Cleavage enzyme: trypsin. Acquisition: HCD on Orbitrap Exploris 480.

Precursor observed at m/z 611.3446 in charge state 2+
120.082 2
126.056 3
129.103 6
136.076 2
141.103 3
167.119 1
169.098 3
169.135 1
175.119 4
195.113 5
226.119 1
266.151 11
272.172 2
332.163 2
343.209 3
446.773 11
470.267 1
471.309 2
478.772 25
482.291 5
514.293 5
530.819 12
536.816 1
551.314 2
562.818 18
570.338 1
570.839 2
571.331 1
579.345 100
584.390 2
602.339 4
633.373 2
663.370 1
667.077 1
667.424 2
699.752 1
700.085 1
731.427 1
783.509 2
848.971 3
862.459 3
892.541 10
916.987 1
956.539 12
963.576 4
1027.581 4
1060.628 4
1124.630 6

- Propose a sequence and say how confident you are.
  PPAPQM[+15.9949]IKAPR (confidence 0.99)

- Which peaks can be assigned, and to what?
  - p-CH4SO^2, 579.345
- y8^2, 478.772
- y10^2, 562.818
- y10-CH4SO^2, 530.819
- y8, 956.539
- y8-CH4SO^2, 446.773
- b3, 266.151
- y8-CH4SO, 892.541
- y10, 1124.630
- b2, 195.113
- y9^2, 514.293
- y9-CH4SO^2, 482.291
- y9, 1027.581
- y10-CH4SO, 1060.628
- y9-CH4SO, 963.576
- y1, 175.119
- p-H2O^2, 602.339
- b8-NH3, 862.459
- y3, 343.209
- y2, 272.172
- y6-CH4SO, 667.424
- y4, 471.309
- y5, 584.390
- y6, 731.427
- a2, 167.119